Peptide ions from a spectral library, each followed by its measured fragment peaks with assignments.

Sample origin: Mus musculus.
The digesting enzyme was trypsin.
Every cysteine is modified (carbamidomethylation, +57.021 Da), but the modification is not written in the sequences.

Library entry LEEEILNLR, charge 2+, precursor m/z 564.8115
(229.1274 6);
(235.1035 6);
(255.1327 5);
(266.1507 9);
(285.1350 9);
(291.1317 5);
(302.0825 4);
(324.2047 6);
(340.2600 5);
(341.2160 6) <int ILN>;
(344.2024 5);
(350.1819 6);
(354.1635 6) <b3-H2O>;
(372.1782 7) <b3>;
(377.2271 5);
(390.1729 4);
(393.2231 4);
(397.1765 5);
(402.2442 5) <y3>;
(456.2807 12);
(456.3175 6);
(466.2443 6);
(468.2364 5);
(470.2599 7) <int EILN>;
(473.2199 5);
(498.7322 4);
(506.5372 7);
(515.3268 36) <y4>;
(550.2822 5);
(580.3237 5);
(596.2780 4);
(597.2833 5);
(599.7216 7);
(609.3239 5);
(613.3201 4);
(614.3093 15) <b5>;
(617.3140 5);
(617.3762 7);
(628.4095 18) <y5>;
(628.4275 6);
(644.3735 23);
(648.3040 7);
(661.3205 4);
(690.3455 4);
(698.4061 5);
(716.4088 4);
(724.3880 6);
(726.3868 9);
(739.4481 9) <y6-H2O>;
(757.4553 43) <y6>;
(773.4481 8);
(808.4471 4);
(815.3441 5);
(824.3761 4);
(825.4620 19);
(828.4828 4);
(851.4417 4);
(868.4991 10);
(886.4952 100) <y7>;
(887.4445 4);
(887.4734 5);
(998.5338 9);
(1015.5391 14) <y8>;
(1017.5475 8)
Certainty: 99%